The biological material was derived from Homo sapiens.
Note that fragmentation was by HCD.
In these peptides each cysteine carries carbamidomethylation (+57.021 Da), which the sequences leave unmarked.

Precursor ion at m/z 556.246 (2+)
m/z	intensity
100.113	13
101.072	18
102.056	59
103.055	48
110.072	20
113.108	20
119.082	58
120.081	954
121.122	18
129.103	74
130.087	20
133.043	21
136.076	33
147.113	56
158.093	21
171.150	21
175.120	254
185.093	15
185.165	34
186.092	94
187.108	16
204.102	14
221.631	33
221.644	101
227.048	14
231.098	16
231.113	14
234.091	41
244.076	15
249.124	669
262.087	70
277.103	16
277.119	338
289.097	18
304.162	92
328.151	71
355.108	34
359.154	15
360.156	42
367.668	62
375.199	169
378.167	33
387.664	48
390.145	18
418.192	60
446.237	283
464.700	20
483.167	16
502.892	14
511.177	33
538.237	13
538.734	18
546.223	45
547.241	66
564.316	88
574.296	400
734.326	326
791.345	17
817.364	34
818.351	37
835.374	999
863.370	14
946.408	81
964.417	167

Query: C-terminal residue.
R = arginine.

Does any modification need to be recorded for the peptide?
No, nothing to report.

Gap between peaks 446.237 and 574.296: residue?
Delta = 128.059; match: glutamine (Q) (residue mass 128.059).

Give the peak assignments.
ion	m/z
y7	835.37
F immonium	120.08
a2	249.12
y5	574.30
b2	277.12
y6	734.33
y4	446.24
y1	175.12
y3	375.20
y8	964.42
y2	304.16
y8-H2O	946.41
int(TC)	262.09
precursor-H2O++	547.24
y6++	367.67
y7++	418.19
E immonium	102.06
b3-H2O	360.16
int(TC-CO)	234.09
y7-NH3	818.35
y7-H2O	817.36
b3	378.17
y1-NH3	158.09
C(cam) immonium	133.04
Q immonium	101.07
int(TCQ)	390.15
int(CQ)	289.10
int(ET)	231.10
y6-NH3++	359.15
int(TC-H2O)	244.08

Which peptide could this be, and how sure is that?
FETCQAAER, probability 0.99

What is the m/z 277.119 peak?
The ion b2 gives the peak at m/z 277.119; it corresponds to the first 2 residues (FE), charge 1+.

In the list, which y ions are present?
y1, y2, y3, y4, y5, y6, y7 and y8.

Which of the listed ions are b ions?
b2 and b3.

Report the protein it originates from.
Protein kinase C and casein kinase substrate in neurons protein 3 (PACSIN3, Q9UKS6), residues 228 to 236.